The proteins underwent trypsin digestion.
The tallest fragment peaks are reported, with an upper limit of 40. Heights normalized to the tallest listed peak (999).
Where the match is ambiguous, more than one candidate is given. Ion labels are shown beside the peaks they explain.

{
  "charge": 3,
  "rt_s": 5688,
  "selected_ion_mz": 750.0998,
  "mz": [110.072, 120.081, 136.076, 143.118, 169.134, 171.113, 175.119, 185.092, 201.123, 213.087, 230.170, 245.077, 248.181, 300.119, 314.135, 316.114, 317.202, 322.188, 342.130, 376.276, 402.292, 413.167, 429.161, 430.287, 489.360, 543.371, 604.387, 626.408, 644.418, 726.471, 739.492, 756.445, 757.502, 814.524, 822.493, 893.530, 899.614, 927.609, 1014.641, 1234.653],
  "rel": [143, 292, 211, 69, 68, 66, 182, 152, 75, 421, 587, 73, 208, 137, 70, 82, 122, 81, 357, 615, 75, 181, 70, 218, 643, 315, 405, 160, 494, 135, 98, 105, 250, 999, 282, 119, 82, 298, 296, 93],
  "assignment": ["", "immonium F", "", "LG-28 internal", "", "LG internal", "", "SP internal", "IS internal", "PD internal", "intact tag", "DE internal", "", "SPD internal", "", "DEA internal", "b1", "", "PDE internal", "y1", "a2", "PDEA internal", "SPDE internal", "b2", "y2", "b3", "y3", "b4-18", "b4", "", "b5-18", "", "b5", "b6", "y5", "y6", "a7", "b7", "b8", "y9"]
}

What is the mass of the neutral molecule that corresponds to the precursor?
2247.278 Da; that is (m/z − 1.00728) times 3.

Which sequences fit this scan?
[TMT6plex]-SILTLGISPDEAAFDLK[TMT6plex]
Assignment confidence: firm, 99%

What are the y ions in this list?
y1, y2, y3, y5, y6 and y9.

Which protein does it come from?
DevC (devC, Q8KPS7), residues 119 to 135; number of other genes with the same peptide: 1.

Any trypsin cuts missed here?
None.